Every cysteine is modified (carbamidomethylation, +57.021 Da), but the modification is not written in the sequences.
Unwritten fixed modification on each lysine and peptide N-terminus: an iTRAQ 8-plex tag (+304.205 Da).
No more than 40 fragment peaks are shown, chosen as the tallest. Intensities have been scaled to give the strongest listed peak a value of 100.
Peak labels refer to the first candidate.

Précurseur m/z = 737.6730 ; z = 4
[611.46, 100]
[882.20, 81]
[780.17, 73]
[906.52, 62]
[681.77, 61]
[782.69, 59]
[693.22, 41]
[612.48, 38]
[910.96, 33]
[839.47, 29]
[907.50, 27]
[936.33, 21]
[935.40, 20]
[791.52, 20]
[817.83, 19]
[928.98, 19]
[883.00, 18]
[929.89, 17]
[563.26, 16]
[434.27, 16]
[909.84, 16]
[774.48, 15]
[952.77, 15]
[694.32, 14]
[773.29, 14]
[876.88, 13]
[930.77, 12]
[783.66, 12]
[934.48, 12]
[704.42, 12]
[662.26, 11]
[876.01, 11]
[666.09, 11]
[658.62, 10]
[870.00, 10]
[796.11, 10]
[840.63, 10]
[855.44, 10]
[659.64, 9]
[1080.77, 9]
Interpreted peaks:
| m/z | ion |
|---|---|
| 611.46 | y5 |
| 780.17 | b14+++ |
| 906.52 | b5 |
| 681.77 | y14+++ |
| 782.69 | b10++ |
| 693.22 | y9++ |
| 612.48 | y5 iso1 |
| 839.47 | y7 |
| 907.50 | b5 iso1 |
| 791.52 | b4 |
| 563.26 | b2 |
| 434.27 | b1 |
| 952.77 | y8 |
| 662.26 | b3 |
| 796.11 | y17+++ |
| 840.63 | y7 iso1 |
| 855.44 | b16+++ |
Proposed sequence: EEVEDLCRLDKIIDLIIPR
Posterior probability: 0.99
Alternatives: none
Mods: only the fixed ones | Elemental formula: C116[13C]14H223N33[15N]2O39S | Precursor mass error: -1.5 ppm | Explained intensity: 59% | Neutral mass: 2946.663 Da

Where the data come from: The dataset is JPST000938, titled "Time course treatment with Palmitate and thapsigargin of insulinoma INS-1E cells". The specimen is from Rattus rattus. The sample: material: INS-1E insulinoma cells; strain: INS-1E. The protease used was trypsin. Run on LTQ Orbitrap Velos, fragmented with CID. Fragment m/z values are accurate only to about 0.5.